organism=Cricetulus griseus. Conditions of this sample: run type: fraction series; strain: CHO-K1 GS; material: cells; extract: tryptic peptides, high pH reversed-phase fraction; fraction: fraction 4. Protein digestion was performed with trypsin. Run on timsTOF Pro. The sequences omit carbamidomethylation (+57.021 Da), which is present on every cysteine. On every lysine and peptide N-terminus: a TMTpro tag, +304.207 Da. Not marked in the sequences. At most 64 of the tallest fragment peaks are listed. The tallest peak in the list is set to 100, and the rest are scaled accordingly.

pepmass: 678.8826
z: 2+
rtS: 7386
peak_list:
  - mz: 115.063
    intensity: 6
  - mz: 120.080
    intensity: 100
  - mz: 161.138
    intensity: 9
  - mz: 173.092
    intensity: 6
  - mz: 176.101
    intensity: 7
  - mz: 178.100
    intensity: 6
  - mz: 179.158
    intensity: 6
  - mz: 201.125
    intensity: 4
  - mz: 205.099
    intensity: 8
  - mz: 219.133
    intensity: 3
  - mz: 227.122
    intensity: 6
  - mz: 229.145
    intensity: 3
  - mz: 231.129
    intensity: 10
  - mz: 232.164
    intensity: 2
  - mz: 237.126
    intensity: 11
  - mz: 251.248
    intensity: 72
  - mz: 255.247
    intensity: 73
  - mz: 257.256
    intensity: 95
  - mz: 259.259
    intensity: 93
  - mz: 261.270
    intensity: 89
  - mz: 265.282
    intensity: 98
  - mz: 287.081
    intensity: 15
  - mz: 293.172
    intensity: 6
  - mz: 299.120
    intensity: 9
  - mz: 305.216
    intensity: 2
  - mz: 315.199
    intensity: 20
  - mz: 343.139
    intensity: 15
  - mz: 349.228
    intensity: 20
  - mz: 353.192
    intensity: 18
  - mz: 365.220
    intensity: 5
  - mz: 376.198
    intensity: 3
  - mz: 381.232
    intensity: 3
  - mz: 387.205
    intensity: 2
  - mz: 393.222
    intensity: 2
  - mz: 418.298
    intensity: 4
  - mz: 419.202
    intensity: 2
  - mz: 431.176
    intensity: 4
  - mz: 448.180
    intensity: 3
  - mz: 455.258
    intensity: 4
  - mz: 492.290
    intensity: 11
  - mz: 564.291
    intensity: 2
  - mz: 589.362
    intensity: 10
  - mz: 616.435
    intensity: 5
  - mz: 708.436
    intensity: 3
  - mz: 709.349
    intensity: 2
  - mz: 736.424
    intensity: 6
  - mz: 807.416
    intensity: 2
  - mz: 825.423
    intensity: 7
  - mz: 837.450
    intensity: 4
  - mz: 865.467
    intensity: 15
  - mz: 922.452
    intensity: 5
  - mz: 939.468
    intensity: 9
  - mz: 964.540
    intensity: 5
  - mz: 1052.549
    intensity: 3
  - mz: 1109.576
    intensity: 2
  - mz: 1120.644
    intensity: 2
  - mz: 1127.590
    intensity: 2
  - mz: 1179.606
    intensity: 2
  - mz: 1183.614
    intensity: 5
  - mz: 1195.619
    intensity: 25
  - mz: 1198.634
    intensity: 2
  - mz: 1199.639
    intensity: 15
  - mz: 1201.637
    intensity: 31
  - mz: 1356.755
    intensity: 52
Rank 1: LNGFEVFAR, 0.99
Modifications: only the fixed ones | Formula: C57[13C]7H98N14[15N]2O16 | Calculated monoisotopic mass: 1355.7522 Da | Precursor error: -1.2 ppm | Cleavages seen: 6 of 8 | Measured neutral mass: 1355.751 Da | Residues whose order the peaks leave open: F7-R9
Identified fragments:
mz,ion
393.222,y3
492.290,y4
825.423,y7
939.468,y8
418.298,b1
589.362,b3
736.424,b4
865.467,b5
964.540,b6
376.198,y3-NH3
807.416,y7-H2O
922.452,y8-NH3
708.436,a4
1356.755,p
120.080,imm(F)
305.216,intact tag